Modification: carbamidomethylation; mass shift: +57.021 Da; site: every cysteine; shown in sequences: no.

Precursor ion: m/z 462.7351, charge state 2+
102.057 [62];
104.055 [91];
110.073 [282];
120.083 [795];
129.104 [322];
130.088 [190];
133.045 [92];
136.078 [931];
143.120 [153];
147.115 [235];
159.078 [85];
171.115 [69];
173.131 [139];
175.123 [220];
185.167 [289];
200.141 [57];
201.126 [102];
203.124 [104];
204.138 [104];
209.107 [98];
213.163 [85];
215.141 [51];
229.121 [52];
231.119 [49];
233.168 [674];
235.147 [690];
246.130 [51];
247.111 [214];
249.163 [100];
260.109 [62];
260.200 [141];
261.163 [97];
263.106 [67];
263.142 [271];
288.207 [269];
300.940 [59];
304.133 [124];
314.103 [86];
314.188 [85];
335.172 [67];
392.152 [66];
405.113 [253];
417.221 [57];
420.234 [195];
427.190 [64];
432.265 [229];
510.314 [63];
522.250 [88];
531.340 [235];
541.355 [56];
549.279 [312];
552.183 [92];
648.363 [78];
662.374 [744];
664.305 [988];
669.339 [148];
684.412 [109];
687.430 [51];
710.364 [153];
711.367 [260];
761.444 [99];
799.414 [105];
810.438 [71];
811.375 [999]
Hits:
* IFDECLK (0.50)
* LFDECLK (0.50)
Annotated peaks (best match): 811.375 y6+, 664.305 y5+, 120.083 imm F, 233.168 a2+, 129.104 y1-H2O+, 549.279 y4+, 405.113 int DEC, 147.115 y1+, 420.234 y3+, 130.088 y1-NH3+, 260.200 y2+, 261.163 b2+, 133.045 imm C(cam), 552.183 int FDEC, 392.152 int FDE, 102.057 imm E

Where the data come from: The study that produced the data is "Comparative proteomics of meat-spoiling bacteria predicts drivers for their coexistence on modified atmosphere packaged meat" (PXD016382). The sample: material: bacterial cells; medium: meat simulation medium; time: exponential growth phase. Protease used: trypsin. Measured on Q Exactive HF-X (HCD).